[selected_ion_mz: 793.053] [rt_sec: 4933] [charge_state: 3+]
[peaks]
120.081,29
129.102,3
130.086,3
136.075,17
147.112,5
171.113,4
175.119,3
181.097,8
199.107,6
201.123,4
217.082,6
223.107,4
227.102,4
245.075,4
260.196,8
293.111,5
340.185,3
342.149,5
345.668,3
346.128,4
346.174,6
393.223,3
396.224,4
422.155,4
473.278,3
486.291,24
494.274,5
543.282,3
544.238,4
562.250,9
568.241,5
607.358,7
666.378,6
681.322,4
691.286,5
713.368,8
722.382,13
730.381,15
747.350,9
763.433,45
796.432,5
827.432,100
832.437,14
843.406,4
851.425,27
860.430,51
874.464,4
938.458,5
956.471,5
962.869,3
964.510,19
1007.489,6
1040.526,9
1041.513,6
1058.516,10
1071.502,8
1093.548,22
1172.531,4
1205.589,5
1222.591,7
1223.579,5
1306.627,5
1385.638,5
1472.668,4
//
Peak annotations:
y_1 +K	147.112
y_2 +L	260.196
y_4 +PE	486.291
y_6 +PM(+15.99)	730.381
y_7 +P	827.432
y_8 +E	956.471
y_9 +D	1071.502
y_10 +T	1172.531
b_5	543.282
b_7 +M(+15.99)G	747.350
b_8 +L	860.430
b_10 +PT	1058.516
b_11 +F	1205.589
b_12 +T	1306.627
y_1-H2O	129.102
y_1-NH3	130.086
y_6-CH4SO	666.378
y_6-NH3	713.368
y_7-CH4SO	763.433
y_8-H2O	938.458
b_8-CH4SO	796.432
b_8-NH3	843.406
b_10-H2O	1040.526
b_10-NH3	1041.513
a_8	832.437
int(GL)	171.113
int(PT-H2O)	181.097
int(PT)	199.107
int(TD)	217.082
int(EP)	227.102
int(DE)	245.075
int(PEL)	340.185
int(PPM(+15.99))	342.149
int(PTF)	346.174
int(PGLQ)	396.224
int(PTFTD)	562.250
int(PPM(+15.99)PE)	568.241
int(PPM(+15.99)PEL)	681.322
int(PTFTDE)	691.286
immonium F	120.081
Peptide candidates: {"FPGLQM(+15.99)GLPTFTDEPPM(+15.99)PELK": "99%"}
Modifications: oxidation on M6 and oxidation on M17
Monoisotopic mass: 2376.1382 Da
Explained intensity: 72%
Bonds covered: 12 of 20
Precursor neutral mass: 2376.137 Da

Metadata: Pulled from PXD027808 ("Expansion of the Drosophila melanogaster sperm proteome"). Taxonomy: Drosophila melanogaster. Conditions of this sample: strain: w1118; material: sperm from seminal vesicles; time: 7 days old; medium: cornmeal medium. Digestion: trypsin. The instrument used was Q Exactive.